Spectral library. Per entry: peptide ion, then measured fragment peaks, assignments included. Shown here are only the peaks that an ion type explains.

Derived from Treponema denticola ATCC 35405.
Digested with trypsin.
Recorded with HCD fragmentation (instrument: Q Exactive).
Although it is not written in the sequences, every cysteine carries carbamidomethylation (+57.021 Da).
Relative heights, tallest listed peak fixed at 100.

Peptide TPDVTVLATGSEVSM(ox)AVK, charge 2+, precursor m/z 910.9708
(1344.740 22) = y14-CH4SO
(1243.691 16) = y13-CH4SO
(1208.625 24) = y12
(1144.623 39) = y12-CH4SO
(1095.535 25) = y11
(1031.539 40) = y11-CH4SO
(1024.497 22) = y10
(960.502 31) = y10-CH4SO
(923.453 16) = y9
(859.455 23) = y9-CH4SO
(613.321 17) = b6
(595.311 32) = b6-H2O
(551.287 28) = y5
(514.252 35) = b5
(496.242 46) = b5-H2O
(487.289 25) = y5-CH4SO
(413.203 50) = b4
(395.193 55) = b4-H2O
(385.208 46) = a4
(314.135 100) = b3
(312.156 56) = internal PDV
(296.125 17) = b3-H2O
(213.087 68) = internal PD
(199.108 23) = b2
(187.108 14) = internal VS
(171.113 20) = a2
(147.113 20) = y1
(129.102 29) = y1-H2O
Confidence: high, 99%

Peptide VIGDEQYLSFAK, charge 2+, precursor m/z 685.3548
(1157.547 19) = y10
(728.400 13) = y6
(565.336 15) = y5
(452.251 27) = y4
(430.157 9) = internal GDEQ
(365.219 10) = y3
(302.097 8) = internal GDE
(286.140 8) = internal IGD
(258.109 8) = internal EQ
(245.075 8) = internal DE
(235.109 8) = internal SF
(218.150 17) = y2
(213.160 17) = b2
(207.113 7) = internal SF-CO
(201.124 11) = y2-NH3
(185.165 100) = a2
(147.113 33) = y1
(136.076 89) = Y immonium
(130.087 23) = y1-NH3
(129.102 74) = y1-H2O
(120.081 50) = F immonium
Confidence: high, 99%

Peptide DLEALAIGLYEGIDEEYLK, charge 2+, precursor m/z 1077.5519
(1428.686 45) = y12
(1258.584 25) = y10
(966.479 38) = y8
(681.346 28) = y5
(613.319 40) = b6
(552.307 25) = y4
(542.285 35) = b5
(429.198 100) = b4
(358.163 66) = b3
(314.171 34) = internal LEA
(300.156 34) = internal EGI
(229.118 68) = b2
(201.124 81) = a2
(147.113 49) = y1
(136.076 67) = Y immonium
(130.086 26) = y1-NH3
(129.103 46) = y1-H2O
Confidence: high, 99%

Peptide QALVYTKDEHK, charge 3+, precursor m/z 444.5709
(757.389 7) = y6
(656.341 6) = y5
(528.233 7) = y4
(510.233 6) = y4-H2O
(394.246 9) = b4-H2O
(295.176 13) = b3-H2O
(284.172 6) = y2
(266.163 5) = y2-H2O
(182.093 12) = b2-H2O
(147.113 13) = y1
(136.076 29) = Y immonium
(130.086 14) = y1-NH3
(129.102 100) = y1-H2O
Confidence: high, 99%

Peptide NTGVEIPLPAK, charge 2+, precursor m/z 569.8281
(767.472 7) = y7
(638.427 9) = y6
(525.341 40) = y5
(315.203 100) = y3
(297.193 10) = y3-H2O
(286.140 14) = internal GVE
(273.119 11) = b3
(255.109 8) = b3-H2O
(218.150 10) = y2
(216.098 38) = b2
(199.072 9) = b2-NH3
(198.088 7) = b2-H2O
(188.103 24) = a2
(147.113 33) = y1
(130.086 16) = y1-NH3
(129.102 54) = y1-H2O
Confidence: high, 99%